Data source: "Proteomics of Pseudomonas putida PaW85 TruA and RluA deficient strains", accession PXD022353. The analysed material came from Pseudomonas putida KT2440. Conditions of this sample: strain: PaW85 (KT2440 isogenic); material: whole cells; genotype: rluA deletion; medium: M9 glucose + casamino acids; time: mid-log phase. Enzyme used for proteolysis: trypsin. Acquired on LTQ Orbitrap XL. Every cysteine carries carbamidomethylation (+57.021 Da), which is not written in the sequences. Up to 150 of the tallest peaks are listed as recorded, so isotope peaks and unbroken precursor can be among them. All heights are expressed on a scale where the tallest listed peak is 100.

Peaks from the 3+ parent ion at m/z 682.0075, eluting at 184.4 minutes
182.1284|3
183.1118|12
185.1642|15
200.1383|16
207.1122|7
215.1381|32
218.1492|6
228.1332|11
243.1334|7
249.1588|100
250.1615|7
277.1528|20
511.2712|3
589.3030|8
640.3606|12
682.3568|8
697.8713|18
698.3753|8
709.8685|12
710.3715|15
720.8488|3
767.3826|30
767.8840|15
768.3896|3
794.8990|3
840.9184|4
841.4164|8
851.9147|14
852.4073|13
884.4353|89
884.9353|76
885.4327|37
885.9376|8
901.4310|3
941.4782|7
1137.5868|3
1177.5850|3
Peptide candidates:
  YLSFDQIAEFREAAANAK: 90%
Elemental formula: C92H138N24O29
Calculated mass: 2043.0062 Da
Error: -2.7 ppm
Bonds covered: 6 of 17
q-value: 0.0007
From protein: Aconitate hydratase B (acnB, Q88KF1)
Position in protein: 846-863
Measured neutral mass: 2043.001 Da
Residues whose order the peaks leave open: Y1-L2, Q6-I7, A8-N16, A17-K18
Annotated peaks:
218.15,y2
1177.59,y11
589.30,y11²⁺
709.87,y13²⁺
767.38,y14²⁺
840.92,y15²⁺
884.44,y16²⁺
277.15,b2
200.14,y2-H2O
249.16,a2
250.16,a2+i
710.37,y13²⁺+i
767.88,y14²⁺+i
768.39,y14²⁺+2i
884.94,y16²⁺+i
885.43,y16²⁺+2i
885.94,y16²⁺+3i